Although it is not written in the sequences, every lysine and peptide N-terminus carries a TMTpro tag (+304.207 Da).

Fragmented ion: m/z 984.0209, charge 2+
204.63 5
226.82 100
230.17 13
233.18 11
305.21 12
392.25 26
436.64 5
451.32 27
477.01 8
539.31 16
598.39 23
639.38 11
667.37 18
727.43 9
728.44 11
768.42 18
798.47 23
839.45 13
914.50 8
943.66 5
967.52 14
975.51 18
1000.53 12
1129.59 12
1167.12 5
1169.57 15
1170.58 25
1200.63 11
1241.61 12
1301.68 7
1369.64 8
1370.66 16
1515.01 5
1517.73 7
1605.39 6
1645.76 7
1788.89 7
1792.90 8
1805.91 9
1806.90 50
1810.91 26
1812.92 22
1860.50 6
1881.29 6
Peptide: SFQTAQSDAEFK
Confidence: very high, 99%
Could also be: none found
PTMs: only the fixed ones
Calculated monoisotopic mass: 1966.0293 Da
Share of listed intensity explained: 39%
Bonds covered: 10 of 11
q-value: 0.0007
Taxon: Bdellovibrio bacteriovorus
Explained peaks:
mz,ion
305.21,intact tag
392.25,b1
451.32,y1
539.31,b2
598.39,y2
639.38,a3
667.37,b3
727.43,y3
768.42,b4
798.47,y4
839.45,b5
967.52,b6
975.51,precursor-NH3++
1000.53,y6
1169.57,b8
1369.64,b10

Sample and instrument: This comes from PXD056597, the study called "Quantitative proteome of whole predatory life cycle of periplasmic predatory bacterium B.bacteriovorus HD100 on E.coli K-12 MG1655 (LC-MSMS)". The sample is from Bdellovibrio bacteriovorus HD100. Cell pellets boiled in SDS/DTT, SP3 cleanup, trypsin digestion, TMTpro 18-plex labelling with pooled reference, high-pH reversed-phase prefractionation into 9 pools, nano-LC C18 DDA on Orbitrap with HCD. Sample conditions: strain: HD100 and K-12 MG1655; material: cell pellet; genotype: wild type; medium: Ca/HEPES buffer. Digestion was done with trypsin. The peptides were measured on Orbitrap Fusion Lumos.